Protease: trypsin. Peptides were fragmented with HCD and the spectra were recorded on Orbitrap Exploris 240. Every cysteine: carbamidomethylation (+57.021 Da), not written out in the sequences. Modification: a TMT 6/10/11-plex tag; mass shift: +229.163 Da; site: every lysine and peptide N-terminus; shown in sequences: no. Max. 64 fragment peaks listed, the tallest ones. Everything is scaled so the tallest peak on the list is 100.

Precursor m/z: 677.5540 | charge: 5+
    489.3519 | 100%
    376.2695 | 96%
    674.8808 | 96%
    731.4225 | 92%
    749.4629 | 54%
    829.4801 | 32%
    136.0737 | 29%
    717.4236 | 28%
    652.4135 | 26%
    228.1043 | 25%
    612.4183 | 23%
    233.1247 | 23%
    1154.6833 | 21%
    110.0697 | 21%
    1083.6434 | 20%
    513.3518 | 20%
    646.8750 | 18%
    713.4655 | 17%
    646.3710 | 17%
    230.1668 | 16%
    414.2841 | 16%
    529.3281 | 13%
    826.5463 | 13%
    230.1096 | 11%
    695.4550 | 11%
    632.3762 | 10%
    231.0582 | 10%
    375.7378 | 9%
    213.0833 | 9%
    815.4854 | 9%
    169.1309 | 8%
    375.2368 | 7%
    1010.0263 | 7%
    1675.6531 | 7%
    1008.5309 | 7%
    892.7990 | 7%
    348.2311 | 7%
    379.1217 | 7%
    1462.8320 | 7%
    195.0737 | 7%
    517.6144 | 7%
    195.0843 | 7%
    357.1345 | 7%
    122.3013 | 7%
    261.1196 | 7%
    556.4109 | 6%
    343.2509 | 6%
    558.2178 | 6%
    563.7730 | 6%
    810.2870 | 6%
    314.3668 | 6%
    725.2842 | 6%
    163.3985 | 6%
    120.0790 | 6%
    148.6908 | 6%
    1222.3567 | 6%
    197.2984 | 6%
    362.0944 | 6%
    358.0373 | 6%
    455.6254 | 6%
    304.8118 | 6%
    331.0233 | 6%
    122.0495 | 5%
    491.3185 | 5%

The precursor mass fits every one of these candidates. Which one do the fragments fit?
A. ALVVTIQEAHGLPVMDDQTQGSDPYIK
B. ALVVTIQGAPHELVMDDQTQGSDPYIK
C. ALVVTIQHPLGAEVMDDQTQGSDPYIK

A

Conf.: confident, 99%
Fragment matches: 489.3519 y2; 376.2695 y1; 674.8808 b11++; 731.4225 b12++; 749.4629 y4; 829.4801 b14++; 136.0737 Imm-Y; 652.4135 y3; 612.4183 b4; 233.1247 internal PY-CO; 1154.6833 b9; 110.0697 Imm-H; 1083.6434 b8; 513.3518 b3; 646.8750 b10++ iso1; 713.4655 b5; 646.3710 b10++; 230.1668 tag ion; 414.2841 b2; 826.5463 b6; 230.1096 internal QT; 695.4550 b5-H2O; 231.0582 internal DD; 213.0833 internal DP; 375.2368 y4++; 1010.0263 b17++; 1008.5309 y7; 195.0843 internal HG; 357.1345 internal GSDP; 261.1196 internal PY; 558.2178 internal PVMDD; 362.0944 internal MDD